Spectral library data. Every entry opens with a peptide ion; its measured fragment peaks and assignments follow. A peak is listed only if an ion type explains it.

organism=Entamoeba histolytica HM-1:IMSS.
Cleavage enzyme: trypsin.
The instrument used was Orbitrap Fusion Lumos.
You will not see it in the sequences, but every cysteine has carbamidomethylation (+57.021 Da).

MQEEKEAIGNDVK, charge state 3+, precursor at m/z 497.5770
1) [172.072]=8 GN internal
2) [240.098]=8 QE-18 internal
3) [243.079]=17 b2-17
4) [246.181]=97 y2
5) [258.109]=12 QE internal
6) [260.106]=35 b2
7) [287.099]=31 GND internal
8) [361.208]=14 y3
9) [386.167]=11 GNDV internal
10) [389.149]=7 b3
11) [400.183]=12 IGND internal
12) [487.270]=8 y9^2
13) [518.190]=7 b4
14) [532.273]=100 y5
15) [607.308]=20 y11-18^2
16) [616.314]=12 y11^2
17) [645.356]=40 y6
18) [671.336]=19 y12-18^2
19) [671.830]=49 y12-17^2
20) [716.393]=50 y7
21) [827.422]=10 y8-18
22) [845.439]=32 y8
23) [846.366]=13 b7
24) [973.532]=9 y9
25) [1102.570]=9 y10
Match probability: 0.99

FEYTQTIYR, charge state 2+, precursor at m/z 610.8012
1) [136.076]=67 imm Y
2) [158.092]=5 y1-17
3) [175.119]=32 y1
4) [187.144]=4 TI-28 internal
5) [212.103]=5 TQ-18 internal
6) [215.139]=6 TI internal
7) [230.114]=4 TQ internal
8) [237.123]=5 YT-28 internal
9) [247.108]=5 YT-18 internal
10) [249.123]=72 a2
11) [265.118]=10 YT internal
12) [277.118]=53 b2
13) [321.155]=4 y2-17
14) [331.685]=4 y5-18^2
15) [338.182]=11 y2
16) [451.266]=7 y3
17) [552.315]=20 y4
18) [663.348]=6 y5-17
19) [680.372]=33 y5
20) [781.419]=58 y6
21) [926.472]=7 y7-18
22) [944.482]=100 y7
23) [1055.512]=8 y8-18
24) [1073.526]=25 y8
Match probability: 0.99

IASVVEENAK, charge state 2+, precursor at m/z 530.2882
1) [129.102]=32 y1-18
2) [130.086]=9 y1-17
3) [147.113]=16 y1
4) [157.133]=96 a2
5) [159.076]=6 AS internal
6) [159.113]=29 SV-28 internal
7) [185.128]=71 b2
8) [187.108]=15 SV internal
9) [201.123]=6 y2-17
10) [218.150]=6 y2
11) [229.118]=13 VE internal
12) [240.135]=13 ASV-18 internal
13) [254.150]=26 b3-18
14) [258.145]=5 ASV internal
15) [272.160]=19 b3
16) [315.129]=3 ENA internal
17) [315.166]=4 y3-17
18) [332.193]=20 y3
19) [345.178]=6 y6^2
20) [353.219]=6 b4-18
21) [355.125]=3 EEN-18 internal
22) [357.215]=3 ASVV internal
23) [358.161]=5 VEE internal
24) [373.136]=6 EEN internal
25) [415.220]=7 SVVE internal
26) [443.224]=5 y4-18
27) [461.234]=21 y4
28) [464.742]=6 y9-18^2
29) [472.202]=4 VEEN internal
30) [572.268]=11 y5-18
31) [573.257]=3 y5-17
32) [590.278]=49 y5
33) [689.346]=100 y6
34) [788.414]=20 y7
35) [857.435]=4 y8-18
36) [875.445]=100 y8
37) [928.473]=6 y9-18
38) [946.483]=51 y9
Match probability: 0.99